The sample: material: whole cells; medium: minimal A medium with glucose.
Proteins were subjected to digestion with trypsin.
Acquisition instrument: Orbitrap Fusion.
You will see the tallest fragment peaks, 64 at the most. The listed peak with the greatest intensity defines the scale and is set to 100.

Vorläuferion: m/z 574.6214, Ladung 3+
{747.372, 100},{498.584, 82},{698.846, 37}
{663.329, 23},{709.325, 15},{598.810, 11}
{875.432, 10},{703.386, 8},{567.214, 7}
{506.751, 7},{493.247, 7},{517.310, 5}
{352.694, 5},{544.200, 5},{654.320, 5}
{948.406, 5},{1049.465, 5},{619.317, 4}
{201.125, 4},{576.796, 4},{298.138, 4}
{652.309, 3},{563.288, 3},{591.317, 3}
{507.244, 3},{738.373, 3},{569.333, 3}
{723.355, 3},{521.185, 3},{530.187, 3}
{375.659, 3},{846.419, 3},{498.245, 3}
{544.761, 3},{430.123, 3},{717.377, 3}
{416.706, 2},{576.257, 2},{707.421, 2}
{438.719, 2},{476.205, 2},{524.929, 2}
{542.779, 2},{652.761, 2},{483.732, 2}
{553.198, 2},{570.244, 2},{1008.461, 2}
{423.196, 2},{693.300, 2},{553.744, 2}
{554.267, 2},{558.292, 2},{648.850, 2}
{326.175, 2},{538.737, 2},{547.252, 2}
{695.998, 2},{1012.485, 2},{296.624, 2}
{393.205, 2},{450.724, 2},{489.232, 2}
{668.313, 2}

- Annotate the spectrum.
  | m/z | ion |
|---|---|
| 703.386 | y6 |
| 875.432 | y8 +GD |
| 1012.485 | y9 +H |
| 506.751 | y9(2+) |
| 563.288 | y10(2+) +I |
| 598.810 | y11(2+) +A |
| 663.329 | y12(2+) +E |
| 698.846 | y13(2+) +A |
| 747.372 | y14(2+) +P |
| 498.584 | y14(3+) |
| 326.175 | b3 +DIP |
| 654.320 | y12-H2O(2+) |
| 738.373 | y14-H2O(2+) |
| 201.125 | a2 |
| 298.138 | internal PAE |
| 423.196 | internal IHGD |
| 619.317 | internal PAEAIH |

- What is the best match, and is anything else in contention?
  DIPAEAIHGDKSQNAR
Estimated confidence: 0.99
Other contenders: none close